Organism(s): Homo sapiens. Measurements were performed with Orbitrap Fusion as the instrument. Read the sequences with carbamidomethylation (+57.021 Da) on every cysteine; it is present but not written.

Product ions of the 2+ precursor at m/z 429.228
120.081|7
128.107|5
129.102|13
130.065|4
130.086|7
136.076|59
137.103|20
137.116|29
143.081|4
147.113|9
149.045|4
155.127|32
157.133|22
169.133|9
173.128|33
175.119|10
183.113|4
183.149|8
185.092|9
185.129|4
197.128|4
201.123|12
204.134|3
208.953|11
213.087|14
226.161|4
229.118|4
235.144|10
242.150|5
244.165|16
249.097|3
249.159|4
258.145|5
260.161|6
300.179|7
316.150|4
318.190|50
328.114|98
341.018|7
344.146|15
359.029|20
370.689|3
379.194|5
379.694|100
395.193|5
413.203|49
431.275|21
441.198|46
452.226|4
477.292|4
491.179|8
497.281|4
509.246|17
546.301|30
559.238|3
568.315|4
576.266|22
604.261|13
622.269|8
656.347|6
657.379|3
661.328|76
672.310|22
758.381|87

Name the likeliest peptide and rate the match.
VPDDIYK[+8.0142]
Certainty: almost certain

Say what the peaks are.
136.076 imm Y, 137.116 y1-H2O, 155.127 y1, 169.133 a2, 185.092 internal PD-CO, 197.128 b2, 201.123 internal DI-CO, 213.087 internal PD, 229.118 internal DI, 300.179 y2-H2O, 318.190 y2, 328.114 internal PDD, 344.146 internal DDI, 370.689 y6-H2O^2+, 379.694 y6^2+, 431.275 y3, 441.198 internal PDDI, 546.301 y4, 604.261 internal PDDIY, 661.328 y5, 758.381 y6

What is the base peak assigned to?
The peak at m/z 379.694 is y6^2+: the last 6 residues (PDDIYK), charge 2+.